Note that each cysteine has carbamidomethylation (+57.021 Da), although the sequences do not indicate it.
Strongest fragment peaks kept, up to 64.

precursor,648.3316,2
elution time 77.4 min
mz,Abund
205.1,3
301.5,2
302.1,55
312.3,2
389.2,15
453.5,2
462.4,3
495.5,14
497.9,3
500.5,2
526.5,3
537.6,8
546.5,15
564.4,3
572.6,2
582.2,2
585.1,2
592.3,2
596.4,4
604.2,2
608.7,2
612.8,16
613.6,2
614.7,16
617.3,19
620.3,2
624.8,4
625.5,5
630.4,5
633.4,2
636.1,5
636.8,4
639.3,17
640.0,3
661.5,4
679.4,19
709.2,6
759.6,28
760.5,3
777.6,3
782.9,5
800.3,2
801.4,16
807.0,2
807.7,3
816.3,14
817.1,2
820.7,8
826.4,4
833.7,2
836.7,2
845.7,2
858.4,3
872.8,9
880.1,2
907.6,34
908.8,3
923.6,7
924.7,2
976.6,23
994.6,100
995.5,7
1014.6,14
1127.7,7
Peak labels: y1 +W (205.1), y2 +P (302.1), y3 +S (389.2), y5 +PM (617.3), y7 +PS (801.4), y9 +GR (1014.6), y10 +I (1127.7), y11 2+ +P (612.8), b5 (495.5), b6 +P (592.3), b7 +S (679.4), b9 +PM (907.6), b10 +S (994.6), b11 2+ +P (546.5), b7-H2O (661.5), b8-NH3 (759.6), b10-H2O (976.6), parent-H2O 2+ (639.3), b8-NH3 isotope (760.5), b9 isotope (908.8), b10 isotope (995.5)
Sequence: APIGRPSPMSPW - 99%
Modified residues: none
Calculated mass: 1294.6492 Da
Precursor error: -0.4 ppm
Intensity explained: 71%
Protein's organism: Staphylococcus aureus
Termini: one end was not made by the enzyme

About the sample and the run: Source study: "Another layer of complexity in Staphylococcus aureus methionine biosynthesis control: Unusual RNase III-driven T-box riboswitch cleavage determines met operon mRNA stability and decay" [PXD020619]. The material is from Staphylococcus aureus subsp. aureus str. Newman. Proteolysis was carried out with trypsin. Fragmentation by CID. Expect fragment mass errors of up to 0.5 m/z.